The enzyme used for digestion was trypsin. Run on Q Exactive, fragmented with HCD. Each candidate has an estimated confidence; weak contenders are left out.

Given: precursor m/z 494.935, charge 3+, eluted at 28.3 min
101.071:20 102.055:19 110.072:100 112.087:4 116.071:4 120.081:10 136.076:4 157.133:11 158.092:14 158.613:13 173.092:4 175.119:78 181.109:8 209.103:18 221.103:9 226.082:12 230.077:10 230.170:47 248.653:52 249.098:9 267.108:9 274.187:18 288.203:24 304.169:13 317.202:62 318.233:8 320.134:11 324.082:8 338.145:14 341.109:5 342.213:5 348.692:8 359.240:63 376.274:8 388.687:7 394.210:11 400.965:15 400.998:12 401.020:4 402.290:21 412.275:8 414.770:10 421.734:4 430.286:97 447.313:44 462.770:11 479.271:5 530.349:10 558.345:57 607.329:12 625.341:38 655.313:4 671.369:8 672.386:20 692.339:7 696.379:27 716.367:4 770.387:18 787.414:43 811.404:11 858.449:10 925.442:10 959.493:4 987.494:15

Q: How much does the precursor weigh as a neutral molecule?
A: The m/z less the proton mass (1.00728), all multiplied by 3, is 1481.783 Da.

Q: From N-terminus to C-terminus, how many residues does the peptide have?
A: 11 residues in total.

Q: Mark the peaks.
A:
175.119,y1 +R
288.203,y2 +I
359.240,y3 +A
248.653,y4^2 +H
625.341,y5 +E
696.379,y6 +A
348.692,y6^2
811.404,y7 +D
925.442,y8 +N
317.202,b1 +(tmt)-S
430.286,b2 +L
558.345,b3 +Q
672.386,b4 +N
787.414,b5 +D
858.449,b6 +A
987.494,b7 +E
158.092,y1-NH3
342.213,y3-NH3
479.271,y4-NH3
607.329,y5-H2O
304.169,y5-H2O^2
412.275,b2-H2O
770.387,b5-NH3
402.290,a2
530.349,a3
959.493,a7
181.109,int HA-CO
209.103,int HA
230.077,int ND
249.098,int EH-H2O
267.108,int EH
320.134,int AEH-H2O
338.145,int AEH
101.071,imm Q
102.055,imm E
110.072,imm H
112.087,imm R-NH3
230.170,cleaved tag

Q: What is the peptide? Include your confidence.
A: (tmt)-SLQNDAEHAIR [99%]

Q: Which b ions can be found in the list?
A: b1, b2, b3, b4, b5, b6 and b7.

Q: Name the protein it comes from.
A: Apolipoprotein B-100 (Apob, Q7TMA5), residues 4033 to 4043 (shared; other genes: 1).

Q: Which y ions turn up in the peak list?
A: y1, y2, y3, y4, y5, y6, y7 and y8.